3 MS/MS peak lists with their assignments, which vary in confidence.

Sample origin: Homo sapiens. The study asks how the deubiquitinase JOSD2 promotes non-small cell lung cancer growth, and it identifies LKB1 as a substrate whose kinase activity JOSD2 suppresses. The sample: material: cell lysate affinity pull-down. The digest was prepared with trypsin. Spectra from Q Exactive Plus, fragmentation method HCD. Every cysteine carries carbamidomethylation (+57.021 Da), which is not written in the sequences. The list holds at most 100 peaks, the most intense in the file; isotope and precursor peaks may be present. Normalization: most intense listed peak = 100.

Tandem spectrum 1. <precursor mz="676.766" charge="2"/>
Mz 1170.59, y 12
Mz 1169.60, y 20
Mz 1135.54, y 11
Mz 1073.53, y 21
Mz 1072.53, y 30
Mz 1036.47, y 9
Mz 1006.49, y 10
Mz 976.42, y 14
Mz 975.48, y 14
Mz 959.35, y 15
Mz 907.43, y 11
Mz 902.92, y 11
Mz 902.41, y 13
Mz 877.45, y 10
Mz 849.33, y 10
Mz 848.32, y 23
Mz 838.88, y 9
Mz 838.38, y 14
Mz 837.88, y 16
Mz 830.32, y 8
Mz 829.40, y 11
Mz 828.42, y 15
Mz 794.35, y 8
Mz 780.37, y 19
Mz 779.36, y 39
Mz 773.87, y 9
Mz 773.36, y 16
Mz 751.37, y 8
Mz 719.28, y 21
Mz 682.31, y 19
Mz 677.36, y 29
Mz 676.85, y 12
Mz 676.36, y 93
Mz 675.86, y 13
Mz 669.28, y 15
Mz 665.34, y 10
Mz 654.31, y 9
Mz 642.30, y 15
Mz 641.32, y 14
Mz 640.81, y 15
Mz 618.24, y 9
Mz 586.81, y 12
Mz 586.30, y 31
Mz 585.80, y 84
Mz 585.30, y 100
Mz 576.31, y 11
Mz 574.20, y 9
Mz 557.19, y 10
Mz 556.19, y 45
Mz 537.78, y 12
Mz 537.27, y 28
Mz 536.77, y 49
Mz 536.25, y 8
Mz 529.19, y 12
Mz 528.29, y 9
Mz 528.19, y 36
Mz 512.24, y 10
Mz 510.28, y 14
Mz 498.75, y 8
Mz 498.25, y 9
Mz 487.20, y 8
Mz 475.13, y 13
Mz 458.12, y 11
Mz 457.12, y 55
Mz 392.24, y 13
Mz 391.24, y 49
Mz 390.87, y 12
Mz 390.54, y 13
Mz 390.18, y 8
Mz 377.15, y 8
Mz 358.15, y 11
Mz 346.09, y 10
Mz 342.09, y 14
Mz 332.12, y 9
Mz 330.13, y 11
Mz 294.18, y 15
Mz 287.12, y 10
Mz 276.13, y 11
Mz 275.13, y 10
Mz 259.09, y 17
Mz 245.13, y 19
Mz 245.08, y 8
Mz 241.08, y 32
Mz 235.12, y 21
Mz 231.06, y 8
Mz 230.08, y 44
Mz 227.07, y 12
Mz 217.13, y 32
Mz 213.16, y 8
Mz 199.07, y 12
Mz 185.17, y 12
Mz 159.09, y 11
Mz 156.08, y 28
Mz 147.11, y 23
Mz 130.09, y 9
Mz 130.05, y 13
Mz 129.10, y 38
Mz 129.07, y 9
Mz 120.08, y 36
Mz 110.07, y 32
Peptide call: DNFQETMEAMH
Assignment confidence: 99%
Other contenders: none
Calculated mass: 1351.5173 Da
Taxon: Homo sapiens
Measured neutral mass: 1351.517 Da
Peak labels:
110.07 imm H
120.08 imm F
156.08 y1
230.08 b2
287.12 y2
358.15 y3
377.15 b3
487.20 y4
618.24 y5
719.28 y6
830.32 y7-H2O
848.32 y7
849.33 y7 iso1
959.35 y8-NH3

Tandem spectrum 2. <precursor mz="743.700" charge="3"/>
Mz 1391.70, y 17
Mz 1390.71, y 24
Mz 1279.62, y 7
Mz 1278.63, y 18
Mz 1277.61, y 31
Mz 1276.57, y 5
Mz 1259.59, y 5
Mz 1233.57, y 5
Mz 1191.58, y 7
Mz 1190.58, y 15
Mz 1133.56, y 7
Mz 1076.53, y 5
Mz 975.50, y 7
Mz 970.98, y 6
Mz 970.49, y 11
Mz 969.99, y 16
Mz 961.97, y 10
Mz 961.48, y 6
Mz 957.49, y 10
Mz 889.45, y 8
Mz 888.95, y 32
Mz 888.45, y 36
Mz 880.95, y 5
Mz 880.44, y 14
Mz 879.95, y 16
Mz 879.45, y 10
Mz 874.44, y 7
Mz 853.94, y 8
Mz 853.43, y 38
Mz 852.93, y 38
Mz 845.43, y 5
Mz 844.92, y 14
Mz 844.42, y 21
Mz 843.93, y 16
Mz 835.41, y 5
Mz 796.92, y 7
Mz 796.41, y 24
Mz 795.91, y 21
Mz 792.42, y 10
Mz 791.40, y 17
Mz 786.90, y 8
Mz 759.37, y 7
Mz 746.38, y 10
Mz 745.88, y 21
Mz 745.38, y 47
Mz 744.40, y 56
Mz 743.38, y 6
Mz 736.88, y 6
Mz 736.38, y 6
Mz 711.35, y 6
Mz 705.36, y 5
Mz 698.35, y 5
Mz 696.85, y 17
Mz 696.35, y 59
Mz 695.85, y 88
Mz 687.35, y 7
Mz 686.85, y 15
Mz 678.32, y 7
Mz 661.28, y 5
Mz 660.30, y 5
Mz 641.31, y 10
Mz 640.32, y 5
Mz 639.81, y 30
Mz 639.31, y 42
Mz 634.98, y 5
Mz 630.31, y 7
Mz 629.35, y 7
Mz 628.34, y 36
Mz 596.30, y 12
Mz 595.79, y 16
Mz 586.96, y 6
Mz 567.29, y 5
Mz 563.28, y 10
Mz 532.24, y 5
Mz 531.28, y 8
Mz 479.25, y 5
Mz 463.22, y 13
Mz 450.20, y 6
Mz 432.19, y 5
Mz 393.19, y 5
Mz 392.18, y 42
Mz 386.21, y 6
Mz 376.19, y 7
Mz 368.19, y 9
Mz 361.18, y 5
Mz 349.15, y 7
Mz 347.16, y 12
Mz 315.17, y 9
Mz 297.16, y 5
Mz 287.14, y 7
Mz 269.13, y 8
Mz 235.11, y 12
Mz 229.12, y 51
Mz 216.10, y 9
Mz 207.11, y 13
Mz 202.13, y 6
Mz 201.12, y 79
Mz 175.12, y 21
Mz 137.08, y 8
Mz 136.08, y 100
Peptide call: DLYANNVLSGGTTMYPGIADR isolated at M+1
Assignment confidence: 80%
Other contenders: something else (20%)
Measured neutral mass: 2228.078 Da (M+1 peak)
Peak labels:
136.08 imm Y
137.08 imm Y iso1
175.12 y1
201.12 a2
202.13 a2 iso1
216.10 internal-GGT
229.12 b2
315.17 internal-LSGG
349.15 internal-YAN
361.18 y3
392.18 b3
393.19 b3 iso1
463.22 b4
628.34 y6
629.35 y6 iso1
791.40 y7

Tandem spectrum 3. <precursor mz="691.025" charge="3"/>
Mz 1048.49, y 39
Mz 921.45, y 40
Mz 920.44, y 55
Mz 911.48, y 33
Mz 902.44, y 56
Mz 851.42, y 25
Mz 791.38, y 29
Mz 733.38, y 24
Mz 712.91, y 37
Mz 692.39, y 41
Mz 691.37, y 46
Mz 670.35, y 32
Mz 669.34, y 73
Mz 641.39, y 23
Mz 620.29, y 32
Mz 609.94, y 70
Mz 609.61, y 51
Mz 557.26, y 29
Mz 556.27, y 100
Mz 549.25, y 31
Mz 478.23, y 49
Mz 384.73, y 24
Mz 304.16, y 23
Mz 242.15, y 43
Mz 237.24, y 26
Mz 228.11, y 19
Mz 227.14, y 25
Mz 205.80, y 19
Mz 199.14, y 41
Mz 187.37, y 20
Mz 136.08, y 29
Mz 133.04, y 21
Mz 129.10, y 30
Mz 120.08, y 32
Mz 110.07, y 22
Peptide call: [Delta:H(2)C(2)]-SLEAEILQLQEELASSER
Assignment confidence: 85%
Other contenders: something else (15%)
Calculated mass: 2070.0481 Da
Taxon: Homo sapiens
Measured neutral mass: 2070.053 Da
Peak labels:
199.14 a2
227.14 b2
242.15 internal-LQ
304.16 y2
478.23 y4
549.25 y5
556.27 b5
669.34 b6
791.38 y7
902.44 y8-H2O
920.44 y8
921.45 y8 iso1
1048.49 y9